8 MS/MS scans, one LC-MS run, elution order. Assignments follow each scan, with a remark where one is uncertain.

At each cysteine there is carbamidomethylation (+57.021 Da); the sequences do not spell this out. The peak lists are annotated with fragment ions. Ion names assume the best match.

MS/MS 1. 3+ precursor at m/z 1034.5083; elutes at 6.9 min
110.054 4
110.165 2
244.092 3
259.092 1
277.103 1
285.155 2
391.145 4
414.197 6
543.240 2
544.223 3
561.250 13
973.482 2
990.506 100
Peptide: no confident match

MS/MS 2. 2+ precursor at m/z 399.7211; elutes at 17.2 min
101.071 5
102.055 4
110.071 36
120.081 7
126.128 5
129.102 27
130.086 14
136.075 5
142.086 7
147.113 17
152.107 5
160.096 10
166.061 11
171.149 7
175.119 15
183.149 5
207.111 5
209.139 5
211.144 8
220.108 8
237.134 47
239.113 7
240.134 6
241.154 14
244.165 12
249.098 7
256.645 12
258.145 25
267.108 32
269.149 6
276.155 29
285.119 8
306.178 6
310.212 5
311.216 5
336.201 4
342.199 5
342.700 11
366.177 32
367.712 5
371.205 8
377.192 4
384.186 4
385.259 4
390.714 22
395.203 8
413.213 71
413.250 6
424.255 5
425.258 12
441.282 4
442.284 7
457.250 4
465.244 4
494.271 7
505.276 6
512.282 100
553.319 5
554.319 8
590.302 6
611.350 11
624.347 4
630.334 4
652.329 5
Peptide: no confident match

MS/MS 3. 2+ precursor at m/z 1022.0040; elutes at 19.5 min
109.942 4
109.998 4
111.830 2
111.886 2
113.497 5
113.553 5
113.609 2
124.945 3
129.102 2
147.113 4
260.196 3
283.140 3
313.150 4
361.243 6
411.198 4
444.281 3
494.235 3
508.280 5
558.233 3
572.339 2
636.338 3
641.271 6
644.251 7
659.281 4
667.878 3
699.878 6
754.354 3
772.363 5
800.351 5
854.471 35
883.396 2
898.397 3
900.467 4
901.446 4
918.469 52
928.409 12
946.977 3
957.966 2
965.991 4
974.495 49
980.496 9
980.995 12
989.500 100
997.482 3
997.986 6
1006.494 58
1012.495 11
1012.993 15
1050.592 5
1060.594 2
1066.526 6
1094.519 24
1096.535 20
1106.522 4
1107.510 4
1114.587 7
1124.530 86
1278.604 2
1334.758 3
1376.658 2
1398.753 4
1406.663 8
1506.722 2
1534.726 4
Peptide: not identified

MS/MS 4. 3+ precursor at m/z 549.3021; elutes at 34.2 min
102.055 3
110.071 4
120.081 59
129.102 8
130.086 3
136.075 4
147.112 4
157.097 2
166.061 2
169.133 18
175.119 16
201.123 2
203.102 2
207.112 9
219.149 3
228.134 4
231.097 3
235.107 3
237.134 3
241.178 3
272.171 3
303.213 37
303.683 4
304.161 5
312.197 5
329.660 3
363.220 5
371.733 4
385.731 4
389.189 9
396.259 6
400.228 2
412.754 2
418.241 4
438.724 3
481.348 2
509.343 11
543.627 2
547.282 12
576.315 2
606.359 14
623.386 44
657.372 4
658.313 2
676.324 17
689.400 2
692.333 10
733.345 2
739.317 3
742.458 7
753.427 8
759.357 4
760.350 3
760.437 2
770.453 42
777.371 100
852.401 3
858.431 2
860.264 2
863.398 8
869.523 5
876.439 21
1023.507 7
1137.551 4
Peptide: no confident match

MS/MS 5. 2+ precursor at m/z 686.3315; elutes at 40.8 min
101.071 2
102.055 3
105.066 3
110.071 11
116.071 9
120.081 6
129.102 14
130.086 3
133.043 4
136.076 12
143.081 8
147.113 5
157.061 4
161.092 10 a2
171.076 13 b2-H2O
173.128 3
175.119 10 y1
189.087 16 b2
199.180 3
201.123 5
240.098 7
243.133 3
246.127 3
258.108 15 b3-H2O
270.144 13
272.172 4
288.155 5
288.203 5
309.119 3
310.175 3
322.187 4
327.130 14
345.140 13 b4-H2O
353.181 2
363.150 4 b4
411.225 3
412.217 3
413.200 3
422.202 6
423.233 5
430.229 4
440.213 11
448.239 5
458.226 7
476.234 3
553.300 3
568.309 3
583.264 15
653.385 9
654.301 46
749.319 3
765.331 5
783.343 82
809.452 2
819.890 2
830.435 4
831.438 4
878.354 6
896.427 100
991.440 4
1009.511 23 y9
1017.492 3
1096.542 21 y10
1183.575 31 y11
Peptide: TSSSRSSSRSSSR
Confidence in the match: possible

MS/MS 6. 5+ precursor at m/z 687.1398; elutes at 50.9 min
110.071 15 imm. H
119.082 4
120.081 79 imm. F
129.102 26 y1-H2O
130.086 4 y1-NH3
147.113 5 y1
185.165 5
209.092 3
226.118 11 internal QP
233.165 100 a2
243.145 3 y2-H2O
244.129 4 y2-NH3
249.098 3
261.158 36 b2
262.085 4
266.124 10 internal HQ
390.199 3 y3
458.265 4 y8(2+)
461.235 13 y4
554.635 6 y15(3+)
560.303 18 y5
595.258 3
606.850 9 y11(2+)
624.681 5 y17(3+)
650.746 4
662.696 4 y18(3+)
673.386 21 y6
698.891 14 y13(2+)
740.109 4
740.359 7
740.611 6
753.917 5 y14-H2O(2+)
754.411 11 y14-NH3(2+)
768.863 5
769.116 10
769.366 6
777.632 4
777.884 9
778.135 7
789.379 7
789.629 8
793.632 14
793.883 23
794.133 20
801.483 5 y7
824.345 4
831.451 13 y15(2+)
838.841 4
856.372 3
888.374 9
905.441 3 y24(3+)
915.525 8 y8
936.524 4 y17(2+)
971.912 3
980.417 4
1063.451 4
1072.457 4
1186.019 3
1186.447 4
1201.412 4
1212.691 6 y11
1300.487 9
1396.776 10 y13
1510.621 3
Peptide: FIVDGWHEM(+15.99)DAENPLHQPSPSLNKLVAENK
Confidence in the match: probable

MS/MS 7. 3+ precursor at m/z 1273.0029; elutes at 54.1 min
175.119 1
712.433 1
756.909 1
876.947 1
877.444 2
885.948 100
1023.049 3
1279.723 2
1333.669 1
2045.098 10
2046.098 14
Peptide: unidentified

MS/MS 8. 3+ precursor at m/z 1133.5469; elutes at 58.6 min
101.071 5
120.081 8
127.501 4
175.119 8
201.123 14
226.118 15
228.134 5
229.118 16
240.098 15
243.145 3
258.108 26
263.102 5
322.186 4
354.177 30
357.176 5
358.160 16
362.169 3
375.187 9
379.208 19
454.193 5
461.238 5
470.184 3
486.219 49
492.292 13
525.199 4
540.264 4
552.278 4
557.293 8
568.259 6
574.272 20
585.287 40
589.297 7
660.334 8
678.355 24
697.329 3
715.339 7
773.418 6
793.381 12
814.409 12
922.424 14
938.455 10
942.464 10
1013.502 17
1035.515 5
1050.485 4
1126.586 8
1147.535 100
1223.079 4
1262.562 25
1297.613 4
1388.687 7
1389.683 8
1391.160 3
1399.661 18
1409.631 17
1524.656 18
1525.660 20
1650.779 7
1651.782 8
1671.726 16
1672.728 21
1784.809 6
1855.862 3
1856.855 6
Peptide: unknown

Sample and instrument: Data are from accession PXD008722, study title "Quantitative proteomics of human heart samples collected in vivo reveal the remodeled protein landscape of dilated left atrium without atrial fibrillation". Sample: Homo sapiens. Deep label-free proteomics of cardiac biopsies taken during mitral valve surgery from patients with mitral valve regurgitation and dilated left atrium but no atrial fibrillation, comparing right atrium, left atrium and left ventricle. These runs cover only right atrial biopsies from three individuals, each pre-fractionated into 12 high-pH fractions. Sample details: material: right atrium biopsy; clinical group: mitral valve regurgitation; fraction: 3. Proteins were cut into peptides with trypsin. Acquisition: HCD on Q Exactive.